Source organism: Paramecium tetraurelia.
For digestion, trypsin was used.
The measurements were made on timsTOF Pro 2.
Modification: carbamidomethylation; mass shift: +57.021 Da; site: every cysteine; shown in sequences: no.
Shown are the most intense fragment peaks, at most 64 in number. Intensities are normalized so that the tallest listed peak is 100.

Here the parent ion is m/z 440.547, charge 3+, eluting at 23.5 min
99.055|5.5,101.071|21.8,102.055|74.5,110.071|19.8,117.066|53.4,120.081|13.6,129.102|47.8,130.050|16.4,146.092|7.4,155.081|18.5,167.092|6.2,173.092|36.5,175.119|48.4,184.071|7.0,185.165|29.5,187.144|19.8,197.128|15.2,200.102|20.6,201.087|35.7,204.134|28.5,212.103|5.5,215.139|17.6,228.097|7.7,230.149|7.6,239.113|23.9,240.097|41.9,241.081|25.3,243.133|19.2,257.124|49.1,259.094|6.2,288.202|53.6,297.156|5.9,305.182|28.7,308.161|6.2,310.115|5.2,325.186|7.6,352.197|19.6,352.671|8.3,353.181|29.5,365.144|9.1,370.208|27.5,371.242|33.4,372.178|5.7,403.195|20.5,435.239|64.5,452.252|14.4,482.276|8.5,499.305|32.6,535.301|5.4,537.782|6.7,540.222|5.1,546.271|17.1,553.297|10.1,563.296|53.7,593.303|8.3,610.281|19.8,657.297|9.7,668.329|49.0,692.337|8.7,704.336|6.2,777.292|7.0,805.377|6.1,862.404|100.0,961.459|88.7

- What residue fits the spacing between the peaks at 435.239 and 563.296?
  Peak-to-peak difference 128.057; matches glutamine (Q), residue mass 128.059.

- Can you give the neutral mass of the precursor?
  1318.619 Da [(m/z − 1.00728) × 3].

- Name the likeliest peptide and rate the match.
  QQLEEEQM(+15.99)LR - 99%

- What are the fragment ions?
  imm E	102.055
y3	435.239
y4	563.296
y2	288.202
b2	257.124
y1	175.119
b2-NH3	240.097
y3-CH4SO	371.242
b3-NH3	353.181
b3	370.208
b2-H2O	239.113
a1	101.071
b5-H2O	610.281
b3-H2O	352.197
y4-NH3	546.271
y5	692.337
internal-LEE	372.178

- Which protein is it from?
  PiggyBac transposable element-derived protein domain-containing protein (GSPATT00012475001, A0D1N4), residues 64 to 73 (other genes whose proteins hold it: 1).

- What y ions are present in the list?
  y1, y2, y3, y4 and y5.

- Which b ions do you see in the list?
  b2 and b3.

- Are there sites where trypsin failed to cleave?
  None.